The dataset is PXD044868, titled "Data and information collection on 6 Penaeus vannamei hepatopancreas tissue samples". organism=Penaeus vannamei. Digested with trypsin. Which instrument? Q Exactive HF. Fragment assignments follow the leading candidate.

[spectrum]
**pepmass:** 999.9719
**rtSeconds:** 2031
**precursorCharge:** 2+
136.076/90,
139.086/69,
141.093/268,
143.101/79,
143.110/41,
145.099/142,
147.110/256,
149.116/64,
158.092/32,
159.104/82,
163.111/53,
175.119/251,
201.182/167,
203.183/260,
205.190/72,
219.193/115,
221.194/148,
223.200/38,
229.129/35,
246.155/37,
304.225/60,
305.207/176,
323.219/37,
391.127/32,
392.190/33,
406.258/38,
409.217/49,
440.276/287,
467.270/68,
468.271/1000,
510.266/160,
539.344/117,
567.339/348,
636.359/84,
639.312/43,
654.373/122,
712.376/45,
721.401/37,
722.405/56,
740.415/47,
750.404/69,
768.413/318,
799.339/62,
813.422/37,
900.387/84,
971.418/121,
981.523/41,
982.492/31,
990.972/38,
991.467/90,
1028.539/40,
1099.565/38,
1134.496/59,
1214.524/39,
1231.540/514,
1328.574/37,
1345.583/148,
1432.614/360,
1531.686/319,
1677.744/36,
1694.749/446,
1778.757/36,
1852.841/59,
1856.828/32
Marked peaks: 175.119 is y1 +R, 246.155 is y2 +A, 409.217 is y3 +Y, 510.266 is y4 +T, 639.312 is y5 +E, 900.387 is y7 +SC(pam), 971.418 is y8 +A, 1134.496 is y9 +Y, 1231.540 is y10 +P, 1345.583 is y11 +N, 1432.614 is y12 +S, 1531.686 is y13 +V, 468.271 is b1 +(itraq8)-Y, 567.339 is b2 +V, 654.373 is b3 +S, 768.413 is b4 +N, 1028.539 is b6 +PY, 1099.565 is b7 +A, 158.092 is y1-NH3, 229.129 is y2-NH3, 392.190 is y3-NH3, 1214.524 is y10-NH3, 1328.574 is y11-NH3, 636.359 is b3-H2O, 750.404 is b4-H2O, 440.276 is a1, 539.344 is a2, 990.972 is precursor-H2O(2+), 991.467 is precursor-NH3(2+), 391.127 is internal-SC(pam)E, 136.076 is Imm-Y
Putative peptide: (itraq8)-YVSNPYASC(pam)ETYAR
Confidence: 75%
Measured neutral mass: 1997.929 Da